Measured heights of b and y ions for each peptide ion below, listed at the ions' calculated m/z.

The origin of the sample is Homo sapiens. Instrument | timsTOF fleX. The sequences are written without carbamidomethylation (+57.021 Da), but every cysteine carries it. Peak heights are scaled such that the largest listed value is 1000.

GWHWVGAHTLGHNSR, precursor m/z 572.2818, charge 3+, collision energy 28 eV
244.108 <199> = b2;
342.183 <243> = y6²⁺;
376.194 <118> = y3;
381.167 <251> = b3;
392.707 <173> = y7²⁺;
461.236 <413> = y8²⁺;
466.220 <410> = b8²⁺;
496.755 <298> = y9²⁺;
513.253 <439> = y4;
516.744 <283> = b9²⁺;
525.265 <176> = y10²⁺;
567.246 <246> = b4;
570.274 <682> = y5;
573.286 <997> = b10²⁺;
574.800 <1000> = y11²⁺;
601.796 <243> = b11²⁺;
666.315 <208> = b5;
667.839 <925> = y12²⁺;
670.326 <179> = b12²⁺;
683.358 <434> = y6;
723.336 <182> = b6;
727.347 <188> = b13²⁺;
736.369 <650> = y13²⁺;
784.406 <639> = y7;
794.373 <257> = b7;
921.465 <147> = y8;
931.432 <127> = b8;
992.502 <113> = y9;
1049.524 <223> = y10;
1148.592 <150> = y11

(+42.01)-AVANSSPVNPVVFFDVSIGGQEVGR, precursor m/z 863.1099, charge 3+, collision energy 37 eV
284.160 <313> = b3;
331.209 <397> = y3;
398.203 <458> = b4;
460.251 <196> = y4;
485.235 <308> = b5;
572.267 <299> = b6;
588.310 <294> = y5;
645.331 <332> = y6;
702.353 <519> = y7;
755.388 <332> = y14²⁺;
815.437 <168> = y8;
853.449 <374> = y16²⁺;
882.432 <135> = b9;
902.469 <47> = y9;
979.484 <47> = b10;
1001.537 <271> = y10;
1008.531 <1000> = y19²⁺;
1052.047 <430> = y20²⁺;
1095.563 <140> = y21²⁺;
1116.564 <47> = y11;
1177.621 <47> = b12;
1410.701 <229> = y13

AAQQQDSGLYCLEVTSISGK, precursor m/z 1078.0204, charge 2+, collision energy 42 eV
291.166 <768> = y3;
404.250 <116> = y4;
491.282 <686> = y5;
527.257 <674> = b5;
592.330 <1000> = y6;
642.284 <465> = b6;
729.316 <954> = b7;
820.441 <674> = y8;
899.422 <640> = b9;
1062.485 <768> = b10;
1093.556 <814> = y10;
1222.516 <849> = b11;
1256.619 <616> = y11;
1426.725 <395> = y13

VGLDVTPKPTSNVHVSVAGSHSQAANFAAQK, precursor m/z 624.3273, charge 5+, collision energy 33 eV
417.246 <758> = y4;
564.314 <358> = y5;
658.821 <684> = y13²⁺;
694.339 <874> = y14²⁺;
749.394 <137> = y7;
787.390 <695> = y16²⁺;
820.431 <568> = y8;
836.924 <895> = y17²⁺;
905.453 <1000> = y18²⁺;
1209.647 <263> = b12

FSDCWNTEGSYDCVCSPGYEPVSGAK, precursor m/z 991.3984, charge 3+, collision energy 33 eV
362.203 <500> = y4;
502.756 <1000> = y10²⁺;
510.165 <487> = b4;
546.272 <430> = y11²⁺;
558.325 <152> = y6;
626.287 <475> = y12²⁺;
675.822 <601> = y13²⁺;
687.367 <437> = y7;
696.245 <342> = b5;
755.837 <392> = y14²⁺;
810.288 <260> = b6;
813.350 <367> = y15²⁺;
850.430 <506> = y8;
894.882 <696> = y16²⁺;
911.335 <532> = b7;
966.909 <405> = y18²⁺;
1004.505 <329> = y10;
1031.430 <538> = y19²⁺;
1040.378 <342> = b8;
1091.537 <335> = y11;
1097.399 <323> = b9;
1251.567 <342> = y12;
1347.495 <367> = b11

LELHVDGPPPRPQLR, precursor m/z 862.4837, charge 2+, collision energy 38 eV
493.277 <132> = b4;
513.314 <240> = y4;
592.345 <273> = b5;
707.372 <1000> = b6;
764.394 <167> = b7;
766.468 <141> = y6;
861.446 <221> = b8;
863.521 <446> = y7;
960.574 <275> = y8;
1017.595 <658> = y9;
1132.622 <52> = y10;
1211.653 <54> = b11;
1231.691 <52> = y11;
1549.849 <93> = b14

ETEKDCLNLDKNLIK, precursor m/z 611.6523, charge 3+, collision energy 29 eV
373.281 <562> = y3;
422.269 <896> = y7²⁺;
479.290 <188> = y8²⁺;
488.235 <729> = b4;
535.832 <938> = y9²⁺;
603.262 <729> = b5;
615.419 <365> = y5;
615.847 <1000> = y10²⁺;
673.361 <969> = y11²⁺;
730.446 <750> = y6;
730.838 <135> = b12²⁺;
737.408 <677> = y12²⁺;
763.293 <552> = b6;
787.380 <677> = b13²⁺;
801.930 <448> = y13²⁺;
843.530 <719> = y7;
843.922 <479> = b14²⁺;
852.453 <729> = y14²⁺;
876.377 <510> = b7;
957.573 <938> = y8;
990.420 <490> = b8;
1218.531 <771> = b10

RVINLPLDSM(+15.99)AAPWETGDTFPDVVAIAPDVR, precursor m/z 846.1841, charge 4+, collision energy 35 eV
256.177 <320> = b2;
274.187 <95> = y2;
347.224 <490> = b6²⁺;
371.216 <527> = y7²⁺;
389.214 <253> = y3;
486.267 <822> = y4;
504.795 <340> = b9²⁺;
557.304 <925> = y5;
576.325 <564> = y11²⁺;
578.313 <398> = b10²⁺;
596.388 <739> = b5;
613.832 <921> = b11²⁺;
649.350 <772> = b12²⁺;
649.859 <577> = y12²⁺;
670.388 <1000> = y6;
697.877 <386> = b13²⁺;
741.425 <875> = y7;
790.916 <623> = b14²⁺;
806.525 <241> = b7;
840.494 <452> = y8;
855.438 <398> = b15²⁺;
905.961 <228> = b16²⁺;
921.552 <257> = b8;
934.472 <112> = b17²⁺;
939.562 <145> = y9;
991.986 <212> = b18²⁺;
1008.584 <191> = b9;
1042.510 <253> = b19²⁺;
1043.018 <481> = y19²⁺;
1054.589 <95> = y10;
1078.537 <386> = y20²⁺;
1114.055 <411> = y21²⁺;
1116.044 <444> = b20²⁺;
1151.642 <299> = y11;
1155.619 <266> = b10;
1187.573 <382> = y22²⁺;
1222.084 <286> = b22²⁺;
1226.656 <461> = b11;
1231.089 <457> = y23²⁺;
1271.618 <282> = b23²⁺;
1297.693 <357> = b12;
1298.710 <50> = y12;
1321.152 <444> = b24²⁺;
1356.671 <91> = b25²⁺

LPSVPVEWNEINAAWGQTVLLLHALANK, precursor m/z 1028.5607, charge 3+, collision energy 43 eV
332.193 <542> = y3;
397.245 <602> = b4;
445.277 <534> = y4;
516.314 <1000> = y5;
593.366 <254> = b6;
653.373 <483> = y6;
660.904 <737> = y12²⁺;
722.408 <220> = b7;
766.457 <500> = y7;
817.972 <542> = y15²⁺;
853.491 <534> = y16²⁺;
879.541 <720> = y8;
910.513 <788> = y17²⁺;
992.625 <449> = y9;
1088.597 <737> = y20²⁺;
1151.573 <576> = b10;
1246.158 <568> = y22²⁺;
1295.693 <458> = y23²⁺;
1320.800 <491> = y12;
1344.219 <508> = y24²⁺;
1377.821 <475> = y13

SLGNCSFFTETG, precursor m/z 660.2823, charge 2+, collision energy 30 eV
372.188 <930> = b4;
407.177 <419> = y4;
532.218 <651> = b5;
766.319 <384> = b7;
948.377 <1000> = y8;
1014.435 <860> = b9;
1143.478 <535> = b10

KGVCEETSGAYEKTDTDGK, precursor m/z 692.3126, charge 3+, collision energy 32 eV
204.134 <156> = y2;
285.192 <137> = b3;
319.161 <152> = y3;
352.158 <107> = b6²⁺;
382.693 <160> = y7²⁺;
402.681 <158> = b7²⁺;
420.209 <258> = y4;
445.223 <130> = b4;
446.197 <24> = b8²⁺;
447.214 <322> = y8²⁺;
474.708 <214> = b9²⁺;
510.227 <237> = b10²⁺;
528.746 <304> = y9²⁺;
535.236 <276> = y5;
564.264 <139> = y10²⁺;
574.265 <203> = b5;
591.758 <150> = b11²⁺;
592.775 <272> = y11²⁺;
636.284 <968> = y6;
636.291 <887> = y12²⁺;
656.280 <53> = b12²⁺;
686.815 <248> = y13²⁺;
703.308 <184> = b6;
720.327 <73> = b13²⁺;
751.336 <73> = y14²⁺;
764.378 <650> = y7;
770.851 <188> = b14²⁺;
804.356 <316> = b7;
815.858 <214> = y15²⁺;
828.365 <459> = b15²⁺;
878.888 <154> = b16²⁺;
891.388 <98> = b8;
893.421 <517> = y8;
895.873 <192> = y16²⁺;
936.402 <1000> = b17²⁺;
945.407 <188> = y17²⁺;
948.409 <214> = b9;
964.913 <220> = b18²⁺;
973.918 <442> = y18²⁺;
1019.446 <397> = b10;
1056.484 <365> = y9;
1127.521 <41> = y10;
1182.510 <164> = b11;
1184.543 <107> = y11;
1271.575 <135> = y12;
1311.552 <141> = b12;
1372.623 <38> = y13;
1439.647 <66> = b13;
1501.665 <169> = y14